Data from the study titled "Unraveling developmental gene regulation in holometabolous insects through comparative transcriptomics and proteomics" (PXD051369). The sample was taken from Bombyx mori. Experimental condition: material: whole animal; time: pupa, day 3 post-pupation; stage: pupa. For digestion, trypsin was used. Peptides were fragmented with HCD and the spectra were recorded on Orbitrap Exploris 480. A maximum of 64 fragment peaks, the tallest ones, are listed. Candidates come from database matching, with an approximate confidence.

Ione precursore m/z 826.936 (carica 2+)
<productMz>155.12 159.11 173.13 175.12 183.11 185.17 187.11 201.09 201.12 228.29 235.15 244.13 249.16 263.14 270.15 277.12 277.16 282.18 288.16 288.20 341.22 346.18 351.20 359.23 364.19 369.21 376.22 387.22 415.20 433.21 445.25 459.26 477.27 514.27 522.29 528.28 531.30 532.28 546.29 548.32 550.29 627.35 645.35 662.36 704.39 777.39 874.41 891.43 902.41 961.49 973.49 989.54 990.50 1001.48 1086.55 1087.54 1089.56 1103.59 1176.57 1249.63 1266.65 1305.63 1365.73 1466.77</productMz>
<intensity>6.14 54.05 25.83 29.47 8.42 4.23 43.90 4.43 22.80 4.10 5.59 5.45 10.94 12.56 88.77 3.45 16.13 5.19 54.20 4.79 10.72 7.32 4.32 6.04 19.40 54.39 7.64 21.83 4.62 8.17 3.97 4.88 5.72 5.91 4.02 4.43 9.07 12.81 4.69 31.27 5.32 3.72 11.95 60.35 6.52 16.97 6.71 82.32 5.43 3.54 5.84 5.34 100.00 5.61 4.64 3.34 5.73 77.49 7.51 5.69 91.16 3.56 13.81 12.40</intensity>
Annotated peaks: 990.50 -> y(8) | 1266.65 -> y(10) | 270.15 -> b(3)-H2O | 891.43 -> y(7) | 1103.59 -> y(9) | 662.36 -> y(5) | 369.21 -> b(4)-H2O | 288.16 -> b(3) | 159.11 -> a(2) | 187.11 -> b(2) | 548.32 -> y(4) | 175.12 -> y(1) | 173.13 -> int(VT-CO) | 201.12 -> int(VT) | 387.22 -> b(4) | 364.19 -> int(TVY) | 777.39 -> y(6) | 277.16 -> int(YL) | 1365.73 -> y(11) | 532.28 -> b(5)-H2O | 263.14 -> int(VY) | 1466.77 -> y(12) | 249.16 -> int(YL-CO) | 531.30 -> y(4)-NH3 | 183.11 -> int(VT-H2O) | 376.22 -> int(VYL) | 346.18 -> int(TVY-H2O) | 874.41 -> y(7)-NH3 | 359.23 -> a(4) | 477.27 -> int(TVYL) | 1249.63 -> y(10)-NH3 | 235.15 -> int(VY-CO) | 550.29 -> b(5) | 1086.55 -> y(9)-NH3 | 522.29 -> a(5) | 1087.54 -> b(10)-H2O
Plausible peptides:
  SVTVYLVNDNPYIR (prob. 99%)
Molecular formula: C75H117N19O23; Calculated monoisotopic mass: 1651.8570 Da; Share of listed intensity explained: 87%; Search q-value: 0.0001; Protein: Beta-hexosaminidase (A0A8R2M032); Position in protein: 130-143; Species: Bombyx mori
Another precursor seems to contribute: EAFESGAQEPWVFR/2 at m/z 826.89, with 201.09 -> b(2) | 704.39 -> y(5) | 961.49 -> y(7) | 1089.56 -> y(9) | 1305.63 -> y(11)